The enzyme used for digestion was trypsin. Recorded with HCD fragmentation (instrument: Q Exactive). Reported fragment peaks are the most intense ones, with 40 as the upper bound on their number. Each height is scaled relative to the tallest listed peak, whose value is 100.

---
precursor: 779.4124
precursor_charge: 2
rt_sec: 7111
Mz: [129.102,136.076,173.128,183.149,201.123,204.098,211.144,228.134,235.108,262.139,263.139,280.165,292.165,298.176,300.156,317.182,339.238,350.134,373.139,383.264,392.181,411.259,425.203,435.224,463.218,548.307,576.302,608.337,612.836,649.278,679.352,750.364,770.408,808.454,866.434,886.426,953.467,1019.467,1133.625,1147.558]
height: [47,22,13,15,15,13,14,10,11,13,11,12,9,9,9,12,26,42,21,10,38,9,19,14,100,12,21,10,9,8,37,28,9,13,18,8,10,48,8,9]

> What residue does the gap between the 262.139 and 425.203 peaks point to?
The gap equals 163.064 and corresponds to tyrosine (Y), which has a residue mass of 163.063.

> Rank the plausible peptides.
LSPIKPGDPIDYKD, 99%

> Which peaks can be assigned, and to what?
imm. Y 136.08; a2 173.13; b2 201.12; y2 262.14; b3-H2O 280.17; b3 298.18; internal PIK 339.24; a4 383.26; internal IDY 392.18; b4 411.26; y3 425.20; internal PIKPGD 608.34; y12 2+ 679.35; y6 750.36; precursor-H2O 2+ 770.41; b8 808.45; y9 1019.47; b11 1133.63; y10 1147.56